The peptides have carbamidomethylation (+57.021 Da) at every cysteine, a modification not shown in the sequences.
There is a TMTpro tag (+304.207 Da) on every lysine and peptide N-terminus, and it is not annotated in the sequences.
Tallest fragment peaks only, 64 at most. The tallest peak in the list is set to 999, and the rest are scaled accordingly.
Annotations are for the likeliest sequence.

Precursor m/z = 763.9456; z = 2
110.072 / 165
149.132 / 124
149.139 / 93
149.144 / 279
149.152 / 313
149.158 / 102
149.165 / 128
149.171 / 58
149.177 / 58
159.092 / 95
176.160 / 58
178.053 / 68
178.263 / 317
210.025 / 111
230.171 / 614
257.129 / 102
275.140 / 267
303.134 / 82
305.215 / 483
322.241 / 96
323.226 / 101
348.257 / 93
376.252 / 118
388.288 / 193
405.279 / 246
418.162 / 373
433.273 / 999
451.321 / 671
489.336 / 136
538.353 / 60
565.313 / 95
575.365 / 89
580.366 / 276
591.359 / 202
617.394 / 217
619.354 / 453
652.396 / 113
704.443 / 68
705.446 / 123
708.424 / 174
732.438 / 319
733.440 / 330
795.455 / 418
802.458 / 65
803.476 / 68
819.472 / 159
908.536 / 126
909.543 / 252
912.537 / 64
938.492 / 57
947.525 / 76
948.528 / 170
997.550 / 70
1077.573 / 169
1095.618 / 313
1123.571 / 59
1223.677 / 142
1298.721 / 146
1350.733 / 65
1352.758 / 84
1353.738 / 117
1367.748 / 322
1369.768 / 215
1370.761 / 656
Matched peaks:
y1	451.321
y2	580.366
y3	708.424
y4	795.455
y5	908.536
b1	433.273
b2	619.354
b3	732.438
b4	819.472
b5	947.525
a1	405.279
a2	591.359
a3	704.443
W immonium	159.092
whole tag	305.215
Candidate: QWLSQEK (prob. 0.99)
Modifications: only the fixed ones
Formula: C57[13C]14H113N13[15N]4O19
Calculated mass: 1525.8750 Da
Precursor error: +1.1 ppm
Matched intensity: 37%
Bonds covered: 6 of 6
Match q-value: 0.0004
Source protein: DnaJ homolog subfamily A member 4 (Dnaja4, Q9JMC3)
Precursor neutral mass: 1525.877 Da

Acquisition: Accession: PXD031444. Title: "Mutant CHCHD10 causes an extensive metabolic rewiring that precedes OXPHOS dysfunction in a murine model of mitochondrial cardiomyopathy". Source organism: Mus musculus. Experimental condition: material: heart. Enzyme used for proteolysis: trypsin. Fragmentation: HCD; instrument: Orbitrap Fusion Lumos.